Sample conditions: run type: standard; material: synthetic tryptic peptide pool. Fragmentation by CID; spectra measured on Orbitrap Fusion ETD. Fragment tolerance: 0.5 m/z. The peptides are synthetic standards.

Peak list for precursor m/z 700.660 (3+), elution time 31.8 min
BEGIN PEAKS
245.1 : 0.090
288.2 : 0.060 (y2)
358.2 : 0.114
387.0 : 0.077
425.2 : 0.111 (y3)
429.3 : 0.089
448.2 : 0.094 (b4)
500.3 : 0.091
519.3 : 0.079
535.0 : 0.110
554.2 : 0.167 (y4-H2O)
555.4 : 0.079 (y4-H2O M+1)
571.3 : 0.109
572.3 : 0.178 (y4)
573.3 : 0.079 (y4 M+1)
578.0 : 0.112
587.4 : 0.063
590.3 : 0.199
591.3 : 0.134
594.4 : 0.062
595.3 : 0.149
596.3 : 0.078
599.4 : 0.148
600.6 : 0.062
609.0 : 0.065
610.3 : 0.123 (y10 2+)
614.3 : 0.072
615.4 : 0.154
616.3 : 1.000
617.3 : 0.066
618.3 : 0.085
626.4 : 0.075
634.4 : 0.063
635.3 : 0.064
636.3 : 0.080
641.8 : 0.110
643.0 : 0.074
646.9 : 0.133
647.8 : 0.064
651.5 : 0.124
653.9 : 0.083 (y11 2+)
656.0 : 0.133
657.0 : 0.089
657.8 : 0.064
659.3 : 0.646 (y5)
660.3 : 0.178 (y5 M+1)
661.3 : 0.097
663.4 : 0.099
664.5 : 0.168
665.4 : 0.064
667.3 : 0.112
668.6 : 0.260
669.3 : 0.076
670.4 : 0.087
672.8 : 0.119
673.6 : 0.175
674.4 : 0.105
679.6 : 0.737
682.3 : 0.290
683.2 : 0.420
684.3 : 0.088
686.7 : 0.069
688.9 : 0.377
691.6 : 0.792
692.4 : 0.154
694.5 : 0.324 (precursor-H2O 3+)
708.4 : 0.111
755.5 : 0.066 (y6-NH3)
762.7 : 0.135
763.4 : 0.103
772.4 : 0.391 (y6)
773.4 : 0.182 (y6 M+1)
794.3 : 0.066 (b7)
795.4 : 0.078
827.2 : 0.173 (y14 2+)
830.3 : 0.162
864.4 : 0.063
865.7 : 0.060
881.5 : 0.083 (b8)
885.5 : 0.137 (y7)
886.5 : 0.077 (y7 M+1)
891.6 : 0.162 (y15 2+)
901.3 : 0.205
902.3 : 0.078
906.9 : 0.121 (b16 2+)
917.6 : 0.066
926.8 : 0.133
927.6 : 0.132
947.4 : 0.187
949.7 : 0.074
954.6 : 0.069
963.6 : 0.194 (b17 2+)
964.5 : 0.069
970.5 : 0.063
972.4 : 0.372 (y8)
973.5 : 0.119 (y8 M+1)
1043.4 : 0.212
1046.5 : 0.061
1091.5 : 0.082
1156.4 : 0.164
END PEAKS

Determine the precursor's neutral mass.
A neutral mass of 2098.958 Da follows from (m/z − 1.00728) × 3.

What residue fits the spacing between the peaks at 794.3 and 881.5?
Gap: 87.2 | Match: serine (S) | Residue mass: 87.0

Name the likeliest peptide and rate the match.
SAC(+57.02)EKAFSC(+57.02)SSLLSM(+15.99)HLR
Match confidence: 0.99

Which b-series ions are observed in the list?
b4, b7, b8, b16 and b17.

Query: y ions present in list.
y2, y3, y4, y5, y6, y7, y8, y10, y11, y14 and y15.

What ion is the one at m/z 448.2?
Peak at m/z 448.2, assigned b4: the first 4 residues (SACE), charge 1+.